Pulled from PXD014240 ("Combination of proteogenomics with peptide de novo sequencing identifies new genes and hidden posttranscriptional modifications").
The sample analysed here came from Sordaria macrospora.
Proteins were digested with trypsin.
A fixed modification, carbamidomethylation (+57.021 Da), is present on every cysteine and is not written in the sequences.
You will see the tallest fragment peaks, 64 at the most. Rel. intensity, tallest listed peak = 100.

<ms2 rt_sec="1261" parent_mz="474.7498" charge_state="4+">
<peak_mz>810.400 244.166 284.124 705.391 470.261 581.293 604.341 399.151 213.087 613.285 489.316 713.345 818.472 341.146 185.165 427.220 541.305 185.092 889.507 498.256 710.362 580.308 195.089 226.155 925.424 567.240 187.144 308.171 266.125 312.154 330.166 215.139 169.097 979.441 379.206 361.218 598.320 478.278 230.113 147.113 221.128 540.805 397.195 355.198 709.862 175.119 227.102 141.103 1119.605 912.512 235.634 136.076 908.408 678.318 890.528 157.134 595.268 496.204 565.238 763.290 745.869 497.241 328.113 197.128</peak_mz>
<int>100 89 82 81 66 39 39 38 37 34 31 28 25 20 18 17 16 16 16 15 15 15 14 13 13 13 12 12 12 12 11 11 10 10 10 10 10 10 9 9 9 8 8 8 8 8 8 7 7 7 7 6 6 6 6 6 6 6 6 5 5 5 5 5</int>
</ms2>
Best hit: VLGHAPSDTEAITN[Deamidated]KVSR [almost certain, 99%]
Modified residues: deamidation on N14; Elemental formula: C80H134N24O29; Theoretical neutral mass: 1894.9749 Da; Precursor error: -2.5 ppm; Cleavages seen: 9 of 17; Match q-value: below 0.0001; Protein match: asparagine--tRNA ligase (SMACR_02218, A0A8S8ZUV0); Position in protein: 233-250; Stretches of unproven order: V1-A5, P6-D8, T9-E10, V16-S17
Labelled peaks: 175.119 is y1, 185.165 is a2, 266.125 is int GHA, 308.171 is int LGH, 312.154 is int ITN[Deamidated]-H2O, 330.166 is int ITN[Deamidated], 361.218 is y3, 379.206 is int LGHA, 478.278 is b5, 489.316 is y4, 604.341 is y5, 705.391 is y6, 709.862 is y13++, 818.472 is y7, 889.507 is y8, 1119.605 is y10